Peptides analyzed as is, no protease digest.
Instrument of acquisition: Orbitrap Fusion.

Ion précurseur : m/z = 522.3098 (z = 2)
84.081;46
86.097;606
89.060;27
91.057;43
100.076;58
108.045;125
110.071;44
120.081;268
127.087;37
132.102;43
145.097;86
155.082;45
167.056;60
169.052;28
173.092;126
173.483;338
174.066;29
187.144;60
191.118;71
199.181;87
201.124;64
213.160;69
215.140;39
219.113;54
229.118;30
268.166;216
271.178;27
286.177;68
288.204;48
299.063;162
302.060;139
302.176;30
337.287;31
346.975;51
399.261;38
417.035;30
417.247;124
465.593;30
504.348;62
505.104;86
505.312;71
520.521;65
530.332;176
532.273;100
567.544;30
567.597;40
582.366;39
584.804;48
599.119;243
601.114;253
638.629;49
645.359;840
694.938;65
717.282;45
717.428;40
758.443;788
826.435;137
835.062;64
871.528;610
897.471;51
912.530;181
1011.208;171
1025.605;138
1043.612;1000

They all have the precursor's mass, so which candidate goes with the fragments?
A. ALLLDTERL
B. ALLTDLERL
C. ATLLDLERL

C fits best. A count of matched b and y ions gives 4 for A, 7 for B and 10 for C.

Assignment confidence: near certain
Peak identities: 132.102: y1; 288.204: y2; 417.247: y3; 530.332: y4; 645.359: y5; 758.443: y6; 871.528: y7; 173.092: b2; 286.177: b3; 399.261: b4; 271.178: y2-NH3; 155.082: b2-H2O; 268.166: b3-H2O; 145.097: a2; 1043.612: parent; 187.144: int TL-CO; 201.124: int LD-CO; 215.140: int TL; 229.118: int LD; 86.097: imm. L/I